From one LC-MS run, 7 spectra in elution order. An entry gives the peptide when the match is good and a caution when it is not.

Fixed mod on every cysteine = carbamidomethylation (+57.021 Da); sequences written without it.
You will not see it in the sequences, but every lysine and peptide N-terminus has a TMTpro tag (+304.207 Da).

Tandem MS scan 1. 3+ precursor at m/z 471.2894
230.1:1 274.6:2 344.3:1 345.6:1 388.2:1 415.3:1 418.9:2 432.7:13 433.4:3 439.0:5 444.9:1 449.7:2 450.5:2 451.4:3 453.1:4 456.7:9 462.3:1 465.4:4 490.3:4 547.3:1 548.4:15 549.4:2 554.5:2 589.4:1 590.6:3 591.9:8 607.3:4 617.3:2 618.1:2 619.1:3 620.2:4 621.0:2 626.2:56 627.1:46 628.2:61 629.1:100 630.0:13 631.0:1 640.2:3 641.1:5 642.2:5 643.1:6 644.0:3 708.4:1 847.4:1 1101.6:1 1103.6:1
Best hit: GSGTTRPK
Estimated confidence: 90%
Alternative assignments: none found
Molecular formula: C48[13C]14H108N14[15N]4O18
Error: +1.7 ppm
Explained intensity: 11%
Protein: Methyl-CpG-binding protein 2 (MECP2, P51608)
Fragment matches:
ion	m/z
y2	548.4
b6^2+	432.7
precursor-18^3+	465.4
b4	607.3
y1	451.4
y2^2+	274.6
y2 isotope	549.4
b5	708.4

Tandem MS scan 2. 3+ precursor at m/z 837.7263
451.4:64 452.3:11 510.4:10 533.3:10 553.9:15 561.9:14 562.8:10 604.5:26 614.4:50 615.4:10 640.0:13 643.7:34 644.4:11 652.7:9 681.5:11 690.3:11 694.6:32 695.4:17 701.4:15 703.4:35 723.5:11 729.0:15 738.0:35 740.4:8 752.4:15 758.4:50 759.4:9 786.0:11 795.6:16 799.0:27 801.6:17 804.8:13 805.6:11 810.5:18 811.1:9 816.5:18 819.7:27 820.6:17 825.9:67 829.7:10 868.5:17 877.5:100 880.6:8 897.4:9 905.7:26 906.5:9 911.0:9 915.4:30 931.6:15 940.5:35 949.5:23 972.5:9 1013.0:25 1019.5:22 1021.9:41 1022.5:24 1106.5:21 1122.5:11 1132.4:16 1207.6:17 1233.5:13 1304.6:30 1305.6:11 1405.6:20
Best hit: SDSGTYGCTATSNM(ox)GSYK
Estimated confidence: 99%
Alternative assignments: none found
Molecular formula: C91[13C]14H165N23[15N]4O39S2
Error: +0.8 ppm
Explained intensity: 67%
Protein: Cell adhesion molecule 3 (CADM3, Q8N126)
Fragment matches:
ion	m/z
b14^2+	877.5
y1	451.4
y2	614.4
y4	758.4
b17-18^2+	1021.9
b11^2+	703.4
b16-18^2+	940.5
b12-18^2+	738.0
b10-18^2+	643.7
b11-18^2+	694.6
b10	1304.6
b6	915.4
y12^2+	799.0
y8^2+	604.5
b16^2+	949.5
y6	1019.5
y7	1106.5
b11	1405.6
b14-18^2+	868.5
y8	1207.6
b8	1132.4
y7^2+	553.9
y3	701.4
b5	752.4
y9^2+	640.0
b9	1233.5
y10^2+	690.3
b10 isotope	1305.6
y1 isotope	452.3
y2 isotope	615.4
y6^2+	510.4
b6-18	897.4
b10^2+	652.7
y4 isotope	759.4
b7	972.5
y4-18	740.4
y13^2+	880.6

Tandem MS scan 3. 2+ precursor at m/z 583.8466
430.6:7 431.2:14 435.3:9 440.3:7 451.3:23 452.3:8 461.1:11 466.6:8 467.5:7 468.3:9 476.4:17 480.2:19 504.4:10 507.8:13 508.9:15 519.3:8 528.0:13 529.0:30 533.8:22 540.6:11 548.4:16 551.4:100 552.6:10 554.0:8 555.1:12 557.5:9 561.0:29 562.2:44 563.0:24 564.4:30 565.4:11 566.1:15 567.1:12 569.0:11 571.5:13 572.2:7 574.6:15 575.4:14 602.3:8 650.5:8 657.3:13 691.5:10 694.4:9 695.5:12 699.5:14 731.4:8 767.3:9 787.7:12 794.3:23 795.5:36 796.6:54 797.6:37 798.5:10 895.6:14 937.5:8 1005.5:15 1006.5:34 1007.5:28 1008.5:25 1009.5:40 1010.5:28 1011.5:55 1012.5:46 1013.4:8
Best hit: YQVTVPR
Estimated confidence: 90%
Alternative assignments: none found
Molecular formula: C47[13C]7H88N12[15N]2O14
Error: +0.6 ppm
Explained intensity: 10%
Protein: Protein AHNAK2 (AHNAK2, Q8IVF2)
Fragment matches:
ion	m/z
b4	796.6
b5	895.6
y6	699.5
y5	571.5
b3	695.5
b1	468.3
a1	440.3

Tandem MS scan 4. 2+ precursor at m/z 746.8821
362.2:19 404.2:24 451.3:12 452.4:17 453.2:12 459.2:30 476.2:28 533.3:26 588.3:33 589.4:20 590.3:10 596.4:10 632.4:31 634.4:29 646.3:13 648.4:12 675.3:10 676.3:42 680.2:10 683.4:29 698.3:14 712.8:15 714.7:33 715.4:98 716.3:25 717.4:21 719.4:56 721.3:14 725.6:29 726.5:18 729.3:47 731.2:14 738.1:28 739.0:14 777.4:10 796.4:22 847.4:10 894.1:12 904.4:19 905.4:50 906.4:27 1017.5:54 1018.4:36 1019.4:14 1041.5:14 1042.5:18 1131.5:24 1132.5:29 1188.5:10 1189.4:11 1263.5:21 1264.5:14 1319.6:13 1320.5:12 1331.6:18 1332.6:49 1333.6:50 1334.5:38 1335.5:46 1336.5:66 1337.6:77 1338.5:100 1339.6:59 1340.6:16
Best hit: GPEGAMGLPGM(ox)R
Estimated confidence: 98%
Alternative assignments: none found
Molecular formula: C56[13C]7H106N16[15N]2O19S2
Error: -0.1 ppm
Explained intensity: 22%
Protein: Collagen alpha-4(IV) chain (COL4A4, P53420)
Fragment matches:
ion	m/z
b8	1017.5
y9	905.4
b8 isotope	1018.4
b3	588.3
b2	459.2
y4	476.2
y9 isotope	906.4
b5	716.3
y11	1131.5
b7	904.4
b1	362.2
b5-18	698.3
y6	646.3
b6	847.4
y7	777.4

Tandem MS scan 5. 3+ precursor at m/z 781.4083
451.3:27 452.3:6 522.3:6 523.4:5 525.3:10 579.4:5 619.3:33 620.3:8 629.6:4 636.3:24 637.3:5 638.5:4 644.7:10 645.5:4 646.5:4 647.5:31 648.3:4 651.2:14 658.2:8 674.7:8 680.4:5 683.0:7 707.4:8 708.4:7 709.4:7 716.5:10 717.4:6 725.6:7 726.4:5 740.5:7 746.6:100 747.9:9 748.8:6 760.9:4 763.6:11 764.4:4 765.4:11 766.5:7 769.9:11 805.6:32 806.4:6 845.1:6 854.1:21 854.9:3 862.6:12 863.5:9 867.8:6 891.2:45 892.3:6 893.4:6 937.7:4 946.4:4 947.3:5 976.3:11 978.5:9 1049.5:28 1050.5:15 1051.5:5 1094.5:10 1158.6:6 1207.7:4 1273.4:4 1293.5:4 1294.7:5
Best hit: NSLPFDAPDSTQEGQK
Estimated confidence: 99%
Alternative assignments: none found
Molecular formula: C89[13C]14H162N22[15N]4O35
Error: -0.7 ppm
Explained intensity: 41%
Protein: Hyccin 2 (HYCC2, Q8IXS8)
Fragment matches:
ion	m/z
b3	619.3
y9^2+	647.5
b7	1049.5
y1	451.3
y3	636.3
b13^2+	854.1
b7 isotope	1050.5
y13^2+	862.6
y4	765.4
b4 or b11-18^2+	716.5
b7^2+	525.3
b6	978.5
b3 isotope	620.3
b10^2+	674.7
y10^2+	683.0
y4 isotope	766.5
y11^2+	740.5
y5	893.4
y1 isotope	452.3
y2	579.4
y3 isotope	637.3
y9	1293.5

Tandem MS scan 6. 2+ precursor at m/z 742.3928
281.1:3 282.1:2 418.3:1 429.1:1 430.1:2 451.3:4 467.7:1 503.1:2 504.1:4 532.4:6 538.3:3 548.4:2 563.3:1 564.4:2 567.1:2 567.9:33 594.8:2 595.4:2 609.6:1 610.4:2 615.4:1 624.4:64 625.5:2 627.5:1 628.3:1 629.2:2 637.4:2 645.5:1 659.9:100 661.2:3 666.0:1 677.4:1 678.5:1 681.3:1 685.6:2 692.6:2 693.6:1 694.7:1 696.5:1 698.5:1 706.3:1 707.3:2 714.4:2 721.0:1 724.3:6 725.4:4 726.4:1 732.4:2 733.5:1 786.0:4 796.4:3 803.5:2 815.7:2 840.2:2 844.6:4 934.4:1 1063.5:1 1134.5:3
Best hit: M(ox)DMTFSK
Estimated confidence: 80%
Alternative assignments: MDM(ox)TFSK - 5%
Positional isomers that this scan does not fully resolve.
Protein: Apolipoprotein B-100 (APOB, P04114)
Fragment matches, assuming the first:
ion	m/z
y1	451.3
y2	538.3

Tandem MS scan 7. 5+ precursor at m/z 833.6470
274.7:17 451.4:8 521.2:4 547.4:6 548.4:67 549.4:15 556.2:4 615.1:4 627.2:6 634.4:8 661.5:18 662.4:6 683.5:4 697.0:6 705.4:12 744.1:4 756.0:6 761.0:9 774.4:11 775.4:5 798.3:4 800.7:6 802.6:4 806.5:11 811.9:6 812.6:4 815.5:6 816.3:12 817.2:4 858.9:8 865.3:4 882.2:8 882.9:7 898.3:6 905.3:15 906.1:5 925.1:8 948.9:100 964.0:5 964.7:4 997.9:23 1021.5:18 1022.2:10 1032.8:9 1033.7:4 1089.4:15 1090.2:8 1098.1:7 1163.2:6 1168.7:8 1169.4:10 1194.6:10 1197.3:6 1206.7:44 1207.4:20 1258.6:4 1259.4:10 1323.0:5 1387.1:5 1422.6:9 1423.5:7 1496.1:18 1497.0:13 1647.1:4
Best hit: SGPGGGLVEEGELIEVVHLPLEGAQAFADDPDIPK
Estimated confidence: 90%
Alternative assignments: none found
Molecular formula: C174[13C]14H297N41[15N]4O60
Error: +1.5 ppm
Explained intensity: 35%
Protein: Uridine diphosphate glucose pyrophosphatase NUDT14 (NUDT14, O95848)
Fragment matches:
ion	m/z
y2	548.4
y32^3+	1207.4
y3	661.5
b27^2+	1496.1
y2^2+	274.7
y2 isotope	549.4
b19^2+	1089.4
y19^2+	1169.4
b21^2+	1194.6
y11^2+	761.0
b18^2+	1032.8
b26^2+	1422.6
y1	451.4
y3 isotope	662.4
y10^2+	697.0
b17^2+	964.0
b24^2+	1323.0
b7-18	812.6

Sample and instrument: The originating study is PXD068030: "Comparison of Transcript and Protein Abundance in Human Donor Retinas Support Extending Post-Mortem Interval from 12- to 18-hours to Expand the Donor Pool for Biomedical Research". The biological material was derived from Homo sapiens. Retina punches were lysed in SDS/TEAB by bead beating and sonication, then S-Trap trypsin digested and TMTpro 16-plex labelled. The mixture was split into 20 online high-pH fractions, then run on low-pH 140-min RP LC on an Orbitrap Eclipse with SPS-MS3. The sample: material: retina (macular punch inferior to fovea); mixed in multiplex: post-mortem interval 12 h and 18 h, 7 donors; fraction: high pH fraction 22% acetonitrile. The proteins were cleaved with trypsin. Instrument used: Orbitrap Eclipse. Fragmentation used: CID. Expect fragment mass errors of up to 0.5 m/z.